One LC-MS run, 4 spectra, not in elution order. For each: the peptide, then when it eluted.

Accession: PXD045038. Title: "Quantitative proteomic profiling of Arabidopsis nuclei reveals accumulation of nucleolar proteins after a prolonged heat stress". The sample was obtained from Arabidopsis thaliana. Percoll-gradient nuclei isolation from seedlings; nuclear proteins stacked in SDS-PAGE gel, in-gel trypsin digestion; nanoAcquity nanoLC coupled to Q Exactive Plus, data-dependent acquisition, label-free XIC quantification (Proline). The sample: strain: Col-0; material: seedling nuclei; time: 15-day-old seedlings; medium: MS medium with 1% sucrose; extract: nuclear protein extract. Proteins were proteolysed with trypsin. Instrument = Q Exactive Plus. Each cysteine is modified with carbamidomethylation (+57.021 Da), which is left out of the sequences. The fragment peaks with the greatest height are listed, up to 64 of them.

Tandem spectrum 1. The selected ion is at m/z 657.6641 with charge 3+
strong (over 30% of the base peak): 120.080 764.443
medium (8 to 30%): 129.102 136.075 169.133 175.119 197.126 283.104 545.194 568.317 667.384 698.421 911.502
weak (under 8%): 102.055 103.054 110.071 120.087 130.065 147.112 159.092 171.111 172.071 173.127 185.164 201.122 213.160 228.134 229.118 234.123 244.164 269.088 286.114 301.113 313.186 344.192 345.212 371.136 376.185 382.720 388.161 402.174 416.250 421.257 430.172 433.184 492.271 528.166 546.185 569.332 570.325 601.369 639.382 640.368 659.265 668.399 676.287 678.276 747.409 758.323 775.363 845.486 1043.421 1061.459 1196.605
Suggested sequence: EGNFDLVGNNFPVFFVR (prob. 0.99)
Matched peaks: 120.080 imm(F) | 764.443 y6 | 568.317 y4 | 283.104 b3-H2O | 545.194 b5-H2O | 175.119 y1 | 169.133 int. PV-CO | 667.384 y5 | 197.126 int. PV | 911.502 y7 | 421.257 y3 | 659.265 b6-NH3 | 172.071 int. GN | 382.720 y6++ | 201.122 int. DL-CO | 775.363 b7 | 344.192 int. FPV | 546.185 b5-NH3 | 430.172 b4-H2O | 1043.421 b10-NH3 | 229.118 int. DL | 1196.605 y10 | 102.055 a1 | 758.323 b7-NH3 | 185.164 int. LV-CO | 213.160 int. LV | 676.287 b6 | 376.185 int. FDL | 301.113 b3 | 747.409 y6-NH3
tR = 67.1 min

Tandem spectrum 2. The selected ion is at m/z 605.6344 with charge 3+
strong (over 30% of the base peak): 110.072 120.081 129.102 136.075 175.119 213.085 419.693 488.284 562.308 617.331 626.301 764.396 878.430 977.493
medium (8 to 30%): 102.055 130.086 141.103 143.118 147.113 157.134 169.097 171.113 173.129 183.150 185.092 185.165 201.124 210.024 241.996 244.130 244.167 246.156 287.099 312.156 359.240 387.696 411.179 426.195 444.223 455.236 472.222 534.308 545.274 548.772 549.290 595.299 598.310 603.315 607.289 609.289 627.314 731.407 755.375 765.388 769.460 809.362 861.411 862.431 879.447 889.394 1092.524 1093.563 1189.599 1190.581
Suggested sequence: KM[Oxidation]NVHPDVNFEELAR (prob. 0.99)
Matched peaks: 120.081 imm(F) | 213.085 int. PD | 110.072 imm(H) | 878.430 y7 | 175.119 y1 | 562.308 b5-CH4SO | 626.301 b5 | 764.396 y6 | 617.331 y5 | 488.284 y4 | 977.493 y8 | 419.693 b7++ | 1189.599 y10 | 595.299 y10++ | 359.240 y3 | 1092.524 y9 | 312.156 int. PDV | 411.179 b7-NH3++ | 185.092 int. PD-CO | 598.310 a5 | 246.156 y2 | 426.195 int. PDVN | 102.055 imm(E) | 609.289 b5-NH3 | 861.411 y7-NH3 | 472.222 b4-NH3
tR = 26.4 min

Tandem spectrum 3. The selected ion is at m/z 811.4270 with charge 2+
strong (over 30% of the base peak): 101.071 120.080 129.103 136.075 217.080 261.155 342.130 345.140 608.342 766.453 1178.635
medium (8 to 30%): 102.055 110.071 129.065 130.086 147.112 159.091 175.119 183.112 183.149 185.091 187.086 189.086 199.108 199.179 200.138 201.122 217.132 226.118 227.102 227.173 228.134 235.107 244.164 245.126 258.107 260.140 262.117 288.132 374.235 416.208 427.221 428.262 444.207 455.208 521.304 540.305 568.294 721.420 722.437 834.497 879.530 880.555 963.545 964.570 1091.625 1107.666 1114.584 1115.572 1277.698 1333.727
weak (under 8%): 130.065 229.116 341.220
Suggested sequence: SEQVSQEILSFLNK (prob. 0.99)
Matched peaks: 345.140 b3 | 101.071 imm(Q) | 120.080 imm(F) | 1178.635 y10 | 217.080 b2 | 608.342 y5 | 129.103 y1-H2O | 261.155 y2 | 721.420 y6 | 189.086 a2 | 147.112 y1 | 521.304 y4 | 444.207 b4 | 963.545 y8 | 200.138 int. QV-CO | 834.497 y7 | 374.235 y3 | 1277.698 y11 | 228.134 int. QV | 201.122 int. LS | 258.107 int. EQ | 130.086 y1-NH3 | 183.112 int. LS-H2O | 227.173 int. IL | 416.208 a4 | 199.179 int. IL-CO | 235.107 int. SF | 102.055 imm(E)
tR = 56.5 min

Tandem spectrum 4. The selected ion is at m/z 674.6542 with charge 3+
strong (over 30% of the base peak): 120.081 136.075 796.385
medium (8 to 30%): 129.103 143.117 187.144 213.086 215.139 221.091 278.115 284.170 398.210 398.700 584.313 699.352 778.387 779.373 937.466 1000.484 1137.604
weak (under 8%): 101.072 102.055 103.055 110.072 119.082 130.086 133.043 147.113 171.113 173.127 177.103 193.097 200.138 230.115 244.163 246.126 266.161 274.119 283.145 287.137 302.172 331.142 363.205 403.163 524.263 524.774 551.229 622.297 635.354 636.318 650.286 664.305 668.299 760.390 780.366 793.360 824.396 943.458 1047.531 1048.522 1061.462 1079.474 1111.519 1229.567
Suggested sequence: YGGLCLETQGFPDSVNHK (prob. 0.99)
Matched peaks: 120.081 imm(F) | 796.385 y7 | 136.075 imm(Y) | 278.115 b3 | 584.313 y5 | 398.700 y7++ | 221.091 b2 | 1000.484 y9 | 143.117 int. GL-CO | 398.210 y3 | 699.352 y6 | 284.170 y2 | 779.373 y7-NH3 | 129.103 y1-H2O | 213.086 int. PD | 778.387 y7-H2O | 246.126 int. LC-CO | 403.163 int. CLE | 650.286 int. PDSVNH | 274.119 int. LC | 230.115 int. TQ | 551.229 b5 | 101.072 imm(Q) | 193.097 a2 | 171.113 int. GL | 793.360 b7 | 1079.474 b10 | 133.043 imm(C(cam)) | 147.113 y1 | 664.305 b6 | 110.072 imm(H) | 636.318 a6 | 266.161 y2-H2O | 1229.567 y11 | 943.458 y8 | 331.142 int. GLC | 130.086 y1-NH3 | 1111.519 y10-NH3 | 102.055 imm(E) | 1061.462 b10-H2O
tR = 34.8 min